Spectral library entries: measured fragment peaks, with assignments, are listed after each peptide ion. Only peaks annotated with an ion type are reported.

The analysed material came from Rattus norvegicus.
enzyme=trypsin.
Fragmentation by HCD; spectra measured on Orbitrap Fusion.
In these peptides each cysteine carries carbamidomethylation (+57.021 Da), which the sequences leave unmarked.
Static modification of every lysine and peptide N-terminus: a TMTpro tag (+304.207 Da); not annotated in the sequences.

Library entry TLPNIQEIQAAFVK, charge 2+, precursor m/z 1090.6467
519.346;999 "b2" / 406.262;929 "b1"
451.320;913 "y1" / 305.215;513 "tag ion"
550.389;332 "y2" / 730.442;305 "b4"
768.495;291 "y4" / 697.457;269 "y3"
839.531;249 "y5" / 843.526;229 "b5"
325.187;204 "int LPN" / 1100.628;199 "b7"
501.336;178 "b2-H2O" / 491.351;174 "a2"
212.103;159 "int PN" / 971.585;149 "b6"
582.289;130 "int PNIQE" / 1213.709;110 "b8"
1341.769;108 "b9" / 378.268;108 "a1"
967.589;93 "y6" / 120.081;91 "Imm-F"
815.532;91 "a5" / 453.245;84 "int PNIQ"
258.108;82 "int QE"
P(correct): 99%